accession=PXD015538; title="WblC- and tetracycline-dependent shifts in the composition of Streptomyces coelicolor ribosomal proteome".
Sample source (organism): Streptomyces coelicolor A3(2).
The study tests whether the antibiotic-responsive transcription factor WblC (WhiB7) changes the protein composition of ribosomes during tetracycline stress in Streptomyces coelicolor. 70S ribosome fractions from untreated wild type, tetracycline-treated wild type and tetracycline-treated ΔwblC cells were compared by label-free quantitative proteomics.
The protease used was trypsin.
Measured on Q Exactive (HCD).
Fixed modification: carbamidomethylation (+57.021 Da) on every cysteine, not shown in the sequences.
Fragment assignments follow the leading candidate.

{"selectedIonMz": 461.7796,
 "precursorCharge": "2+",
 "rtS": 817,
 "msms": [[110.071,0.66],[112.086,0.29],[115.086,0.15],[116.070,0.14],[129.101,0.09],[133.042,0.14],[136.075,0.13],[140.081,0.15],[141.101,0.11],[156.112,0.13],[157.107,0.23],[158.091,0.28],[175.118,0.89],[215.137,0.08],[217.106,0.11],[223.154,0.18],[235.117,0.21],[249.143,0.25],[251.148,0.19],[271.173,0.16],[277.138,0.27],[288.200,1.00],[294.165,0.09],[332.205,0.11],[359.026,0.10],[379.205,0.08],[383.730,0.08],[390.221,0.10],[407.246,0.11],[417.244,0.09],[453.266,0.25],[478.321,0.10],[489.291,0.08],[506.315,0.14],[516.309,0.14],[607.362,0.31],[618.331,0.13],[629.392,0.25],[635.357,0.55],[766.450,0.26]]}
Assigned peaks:
175.118,y1 +R
288.200,y2 +I
417.244,y3 +E
516.309,y4 +V
629.392,y5 +L
766.450,y6 +H
383.730,y6++
294.165,b2 +RH
407.246,b3 +L
506.315,b4 +V
635.357,b5 +E
157.107,y1-H2O
158.091,y1-NH3
271.173,y2-NH3
277.138,b2-NH3
390.221,b3-NH3
489.291,b4-NH3
618.331,b5-NH3
478.321,a4
607.362,a5
453.266,parent-NH3++
223.154,int HL-CO
251.148,int HL
110.071,imm(H)
112.086,imm(R-NH3)
ID: RHLVEIR
Confidence: confident, 99%
Modifications: none | Theoretical neutral mass: 921.5508 Da | Precursor mass error: -6.7 ppm | Matched intensity: 78% | Backbone bonds with an ion: 6 of 6 | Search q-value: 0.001 | Protein match: Large ribosomal subunit protein uL3 (rplC, Q9L0E0) | Precursor neutral mass: 921.545 Da | Order not shown by the fragments: none